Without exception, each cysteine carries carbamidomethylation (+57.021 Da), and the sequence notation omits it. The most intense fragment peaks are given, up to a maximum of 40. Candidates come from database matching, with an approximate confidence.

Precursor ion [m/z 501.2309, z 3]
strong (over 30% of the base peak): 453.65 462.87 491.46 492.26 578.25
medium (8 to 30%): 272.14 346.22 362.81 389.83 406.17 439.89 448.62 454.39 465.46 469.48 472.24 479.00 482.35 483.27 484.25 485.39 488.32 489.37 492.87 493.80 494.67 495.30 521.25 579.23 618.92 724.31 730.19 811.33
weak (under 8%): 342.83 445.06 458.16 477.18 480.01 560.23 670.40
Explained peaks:
- 521.25: y5+
- 578.25: y6+ +G
- 389.83: y8++ +SL
- 454.39: y9++ +E
- 448.62: y13+++
- 724.31: b7+
- 362.81: b7++
- 811.33: b8+ +S
- 406.17: b8++
- 462.87: b9++ +L
- 491.46: b10++ +G
- 445.06: y9-H2O++
- 482.35: b10-H2O++
- 618.92: b13-H2O++
- 346.22: y7++ or y3-NH3+
- 495.30: precursor-H2O+++
- 579.23: y6+ isotope
Best candidate: SAHSDPESLGGTDTK [0.99]
Modifications: none
Chemical formula: C60H96N18O27
Matched intensity: 59%
Backbone bonds with an ion: 6 of 14
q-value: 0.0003
Termini: one end was not made by the enzyme
Residues whose order the peaks leave open: S1-A2, H3-P6, G11-K15

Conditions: The fragmentation method was CID, and the measurements were made on Orbitrap Fusion ETD. Fragment m/z values are accurate only to about 0.5. Material: synthetic peptides.